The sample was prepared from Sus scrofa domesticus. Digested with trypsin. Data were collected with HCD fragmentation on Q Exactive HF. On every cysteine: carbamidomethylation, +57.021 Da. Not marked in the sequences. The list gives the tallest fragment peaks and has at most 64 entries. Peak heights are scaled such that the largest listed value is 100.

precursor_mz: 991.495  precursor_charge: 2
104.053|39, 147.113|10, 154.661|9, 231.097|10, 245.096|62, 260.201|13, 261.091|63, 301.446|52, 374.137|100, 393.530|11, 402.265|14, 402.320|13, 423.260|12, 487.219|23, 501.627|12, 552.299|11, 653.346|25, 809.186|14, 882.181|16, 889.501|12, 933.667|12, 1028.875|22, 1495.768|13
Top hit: [Acetyl]-AMELSDANLQTLTEYLK
Probability correct: 0.99
Modifications: acetylation on the N-terminus
Molecular formula: C86H140N20O31S
Calculated monoisotopic mass: 1980.9714 Da
Explained intensity: 67%
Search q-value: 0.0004
Measured neutral mass: 1980.975 Da
Fragment assignments:
374.137 → b3
261.091 → internal ME
245.096 → b2
104.053 → Imm-M
653.346 → y5
487.219 → b4
1495.768 → y13
260.201 → y2
423.260 → y3
552.299 → y4
231.097 → internal TE
147.113 → y1